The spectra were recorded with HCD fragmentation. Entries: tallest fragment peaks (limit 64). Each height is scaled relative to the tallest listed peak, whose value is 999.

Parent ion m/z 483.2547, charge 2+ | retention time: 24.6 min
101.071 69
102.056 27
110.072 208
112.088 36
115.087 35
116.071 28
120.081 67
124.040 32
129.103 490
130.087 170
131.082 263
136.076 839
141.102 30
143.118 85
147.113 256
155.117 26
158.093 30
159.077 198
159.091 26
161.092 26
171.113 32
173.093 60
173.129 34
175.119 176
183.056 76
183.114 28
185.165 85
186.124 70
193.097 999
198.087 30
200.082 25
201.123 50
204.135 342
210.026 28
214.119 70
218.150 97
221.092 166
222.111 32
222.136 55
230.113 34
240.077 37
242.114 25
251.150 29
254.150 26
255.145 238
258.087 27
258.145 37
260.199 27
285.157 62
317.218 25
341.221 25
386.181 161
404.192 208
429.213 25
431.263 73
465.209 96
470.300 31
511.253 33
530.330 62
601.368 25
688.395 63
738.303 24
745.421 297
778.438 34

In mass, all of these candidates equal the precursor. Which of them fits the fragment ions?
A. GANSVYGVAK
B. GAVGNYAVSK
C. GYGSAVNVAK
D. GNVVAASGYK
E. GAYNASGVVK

C
Totals of matched b and y ions: 4 for A, 2 for B, 9 for C, 1 for D and 1 for E.

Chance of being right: 99%
Peak assignments:
* 129.10 = y1-H2O
* 130.09 = y1-NH3
* 131.08 = internal SA-CO
* 136.08 = imm(Y)
* 143.12 = internal AV-CO
* 147.11 = y1
* 159.08 = internal SA
* 171.11 = internal AV
* 186.12 = internal VN-CO
* 193.10 = a2
* 201.12 = y2-NH3
* 214.12 = internal VN
* 218.15 = y2
* 221.09 = b2
* 258.15 = internal SAV
* 285.16 = internal AVN
* 317.22 = y3
* 431.26 = y4
* 530.33 = y5
* 601.37 = y6
* 688.40 = y7
* 745.42 = y8